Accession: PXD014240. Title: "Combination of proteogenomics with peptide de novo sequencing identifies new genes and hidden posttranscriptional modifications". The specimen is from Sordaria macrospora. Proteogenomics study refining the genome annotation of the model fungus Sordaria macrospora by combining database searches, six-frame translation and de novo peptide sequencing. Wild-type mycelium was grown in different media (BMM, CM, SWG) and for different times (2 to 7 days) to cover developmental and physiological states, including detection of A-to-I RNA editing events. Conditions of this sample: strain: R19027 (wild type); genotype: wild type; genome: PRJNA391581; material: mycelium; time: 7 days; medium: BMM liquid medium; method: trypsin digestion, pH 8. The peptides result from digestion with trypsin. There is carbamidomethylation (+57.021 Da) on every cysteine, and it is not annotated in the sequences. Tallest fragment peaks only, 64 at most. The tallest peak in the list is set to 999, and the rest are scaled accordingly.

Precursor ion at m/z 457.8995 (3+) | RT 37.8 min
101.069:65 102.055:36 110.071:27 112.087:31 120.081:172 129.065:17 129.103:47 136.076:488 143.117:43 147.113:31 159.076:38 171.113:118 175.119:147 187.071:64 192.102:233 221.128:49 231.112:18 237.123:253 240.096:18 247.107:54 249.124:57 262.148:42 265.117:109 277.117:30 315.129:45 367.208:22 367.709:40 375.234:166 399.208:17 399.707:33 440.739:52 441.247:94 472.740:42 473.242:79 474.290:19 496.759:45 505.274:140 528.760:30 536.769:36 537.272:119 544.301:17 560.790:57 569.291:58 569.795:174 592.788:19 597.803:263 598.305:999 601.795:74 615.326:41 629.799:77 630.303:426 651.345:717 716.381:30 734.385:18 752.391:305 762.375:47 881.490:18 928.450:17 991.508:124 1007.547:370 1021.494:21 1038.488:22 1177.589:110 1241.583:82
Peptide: IGEQFTAM(ox)FRR [90%]
Molecular formula: C60H94N18O17S | Intensity explained: 17% | Backbone bonds with an ion: 6 of 10 | Precursor neutral mass: 1370.677 Da | Residues whose order the peaks leave open: T6-R10
Peak identities: 101.069 is imm Q, 102.055 is imm E, 112.087 is imm R-NH3, 120.081 is imm F, 143.117 is a2, 171.113 is b2, 175.119 is y1, 367.208 is y6-CH4SO++, 399.208 is y6++, 440.739 is y7-CH4SO++, 472.740 is y7++, 536.769 is y8++, 597.803 is y10-CH4SO++, 629.799 is y10++, 1241.583 is y10-NH3